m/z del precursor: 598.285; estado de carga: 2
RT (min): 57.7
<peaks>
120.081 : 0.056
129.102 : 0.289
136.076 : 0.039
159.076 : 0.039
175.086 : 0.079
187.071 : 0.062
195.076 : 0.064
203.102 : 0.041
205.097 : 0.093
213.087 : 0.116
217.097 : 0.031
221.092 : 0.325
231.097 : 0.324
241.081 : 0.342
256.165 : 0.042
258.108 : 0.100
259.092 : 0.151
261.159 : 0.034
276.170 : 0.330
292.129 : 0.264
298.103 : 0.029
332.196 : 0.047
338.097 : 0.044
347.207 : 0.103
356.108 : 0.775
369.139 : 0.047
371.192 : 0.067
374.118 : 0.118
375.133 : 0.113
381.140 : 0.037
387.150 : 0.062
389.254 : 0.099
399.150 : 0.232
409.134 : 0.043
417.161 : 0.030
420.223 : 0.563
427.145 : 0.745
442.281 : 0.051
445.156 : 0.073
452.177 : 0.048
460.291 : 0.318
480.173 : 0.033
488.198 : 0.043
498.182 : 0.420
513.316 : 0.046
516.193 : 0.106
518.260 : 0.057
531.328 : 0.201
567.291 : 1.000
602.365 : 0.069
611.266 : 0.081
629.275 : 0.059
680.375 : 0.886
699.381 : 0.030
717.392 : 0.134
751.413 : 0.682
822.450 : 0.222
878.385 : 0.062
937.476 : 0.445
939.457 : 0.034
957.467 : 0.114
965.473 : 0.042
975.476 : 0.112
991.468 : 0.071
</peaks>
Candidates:
1. TEQEKDFLW (prob. 0.50)
2. EEDAYERRK (prob. 0.05)
The fragments do not clearly separate these candidates.
Peak assignments for the first candidate:
* 205.097 = y1
* 965.473 = y7
* 231.097 = b2
* 488.198 = b4
* 878.385 = b7
* 991.468 = b8
* 213.087 = b2-H2O
* 203.102 = a2
* 120.081 = immonium F

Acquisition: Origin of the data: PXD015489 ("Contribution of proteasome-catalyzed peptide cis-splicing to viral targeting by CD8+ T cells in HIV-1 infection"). Taxonomy: Homo sapiens. Experimental condition: strain: C8166; material: T cell line cells; treatment: uninfected; extract: HLA class I-bound peptides (W6/32 immunoprecipitation). There was no protease digestion in this experiment. Spectrometer: Orbitrap Fusion Lumos.